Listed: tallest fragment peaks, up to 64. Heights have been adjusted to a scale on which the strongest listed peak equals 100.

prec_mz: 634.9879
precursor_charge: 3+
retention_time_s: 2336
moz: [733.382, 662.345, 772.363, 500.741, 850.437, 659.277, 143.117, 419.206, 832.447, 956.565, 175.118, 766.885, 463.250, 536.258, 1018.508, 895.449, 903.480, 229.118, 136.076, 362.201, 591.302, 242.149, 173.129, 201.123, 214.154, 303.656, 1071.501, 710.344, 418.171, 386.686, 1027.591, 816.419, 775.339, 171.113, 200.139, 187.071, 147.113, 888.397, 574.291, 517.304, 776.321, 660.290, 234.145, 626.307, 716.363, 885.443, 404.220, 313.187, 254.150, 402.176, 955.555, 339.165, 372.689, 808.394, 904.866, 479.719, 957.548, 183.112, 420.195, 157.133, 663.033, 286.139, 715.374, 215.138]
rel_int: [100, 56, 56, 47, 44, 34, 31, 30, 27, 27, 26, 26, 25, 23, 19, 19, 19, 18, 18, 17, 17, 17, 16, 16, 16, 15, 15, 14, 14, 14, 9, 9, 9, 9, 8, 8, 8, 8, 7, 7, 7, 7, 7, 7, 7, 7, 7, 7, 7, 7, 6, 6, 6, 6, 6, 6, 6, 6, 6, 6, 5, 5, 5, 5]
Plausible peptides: {"[Formyl]-MNKQELIDAVAAQTGASK": 0.75, "MNK[Formyl]QELIDAVAAQTGASK": 0.05}
The peaks do not settle the modification site.
Observed mass: 1901.942 Da
Assigned peaks under the best match: 733.382 = y8 | 662.345 = y7 | 772.363 = b6 | 500.741 = b8 2+ | 659.277 = b5 | 143.117 = int. AV-CO | 832.447 = y9 | 463.250 = y5 | 536.258 = b9 2+ | 1018.508 = y11 | 903.480 = y10 | 229.118 = int. ID | 362.201 = y4 | 591.302 = y6 | 242.149 = int. AVA | 201.123 = int. ID-CO | 1071.501 = b9 | 386.686 = b6 2+ | 171.113 = int. AV | 187.071 = int. DA | 147.113 = y1 | 574.291 = y6-NH3 | 234.145 = y2 | 716.363 = y8-NH3 | 885.443 = b7 | 313.187 = int. AVAA | 402.176 = b3 | 286.139 = int. DAV | 715.374 = y8-H2O

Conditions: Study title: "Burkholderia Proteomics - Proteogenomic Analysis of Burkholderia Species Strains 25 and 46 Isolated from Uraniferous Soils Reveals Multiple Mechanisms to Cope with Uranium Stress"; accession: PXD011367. Origin (species): Burkholderia sp. H5.7(2011). Recorded for this sample: strain: SRS-46; genome: SAMN08567954; material: cells; treatment: uranyl nitrate; dose: 1000 µM uranium; time: 1 day; medium: 4 M medium with 0.04% yeast extract. The peptides come from proteins digested with trypsin. Tandem mass spectra were obtained on Q Exactive.